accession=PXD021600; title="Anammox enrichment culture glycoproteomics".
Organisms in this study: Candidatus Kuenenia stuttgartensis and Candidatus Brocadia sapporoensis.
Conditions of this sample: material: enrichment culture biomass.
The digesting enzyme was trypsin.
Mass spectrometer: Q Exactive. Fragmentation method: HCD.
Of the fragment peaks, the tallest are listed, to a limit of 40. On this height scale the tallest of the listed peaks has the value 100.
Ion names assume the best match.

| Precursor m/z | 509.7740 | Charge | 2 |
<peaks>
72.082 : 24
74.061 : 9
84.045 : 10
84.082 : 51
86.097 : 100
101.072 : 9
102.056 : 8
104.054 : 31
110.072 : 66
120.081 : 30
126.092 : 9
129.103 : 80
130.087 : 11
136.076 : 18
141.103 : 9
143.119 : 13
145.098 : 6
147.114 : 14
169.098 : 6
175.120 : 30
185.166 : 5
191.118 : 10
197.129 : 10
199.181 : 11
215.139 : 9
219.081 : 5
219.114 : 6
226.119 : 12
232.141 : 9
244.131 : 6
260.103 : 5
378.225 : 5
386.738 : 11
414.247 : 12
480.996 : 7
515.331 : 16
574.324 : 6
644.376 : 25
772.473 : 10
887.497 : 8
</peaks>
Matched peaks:
m/z 175.120: y_1+
m/z 515.331: y_4+
m/z 644.376: y_5+
m/z 772.473: y_6+
m/z 386.738: y_6++
m/z 887.497: y_7+
m/z 378.225: y_6-NH3++
m/z 219.081: a_2+
m/z 84.045: immonium E-H2O
m/z 84.082: immonium K-NH3
m/z 86.097: immonium L/I
m/z 102.056: immonium E
m/z 104.054: immonium M
Suggested sequence: MDKENLLR 0.99
Modifications: none | Calculated monoisotopic mass: 1017.5277 Da | Share of listed intensity explained: 43% | Cleavages seen: 5 of 7 | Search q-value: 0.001 | Protein: Transcription termination/antitermination protein NusA (nusA, Q1Q1G4) | Protein's organism: Kuenenia stuttgartiensis | Neutral mass: 1017.533 Da | Residues whose order the peaks leave open: N5-L7